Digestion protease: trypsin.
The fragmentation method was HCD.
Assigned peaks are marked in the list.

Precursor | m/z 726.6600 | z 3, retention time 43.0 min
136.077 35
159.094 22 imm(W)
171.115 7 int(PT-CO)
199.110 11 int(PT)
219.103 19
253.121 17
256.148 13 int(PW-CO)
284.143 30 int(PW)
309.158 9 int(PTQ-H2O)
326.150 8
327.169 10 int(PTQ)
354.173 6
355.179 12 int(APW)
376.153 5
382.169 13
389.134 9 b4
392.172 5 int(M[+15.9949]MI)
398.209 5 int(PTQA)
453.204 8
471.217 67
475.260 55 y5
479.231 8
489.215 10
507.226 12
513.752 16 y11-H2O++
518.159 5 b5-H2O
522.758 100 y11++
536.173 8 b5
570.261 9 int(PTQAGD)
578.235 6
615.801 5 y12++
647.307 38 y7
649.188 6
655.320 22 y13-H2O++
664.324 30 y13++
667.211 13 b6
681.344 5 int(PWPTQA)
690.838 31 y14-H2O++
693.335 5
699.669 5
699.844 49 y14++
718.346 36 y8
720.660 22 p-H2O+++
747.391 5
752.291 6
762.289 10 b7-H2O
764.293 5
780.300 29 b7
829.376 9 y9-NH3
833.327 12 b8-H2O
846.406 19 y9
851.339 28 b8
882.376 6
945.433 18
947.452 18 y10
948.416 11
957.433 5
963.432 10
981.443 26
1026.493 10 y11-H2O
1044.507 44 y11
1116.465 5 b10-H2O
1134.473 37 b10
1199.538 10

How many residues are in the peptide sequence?
21 residues in total.

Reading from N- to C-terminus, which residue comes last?
K = lysine.

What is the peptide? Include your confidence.
SDGEM[+15.9949]MIAPWPTQAGDPSSGK
Reliability: 98%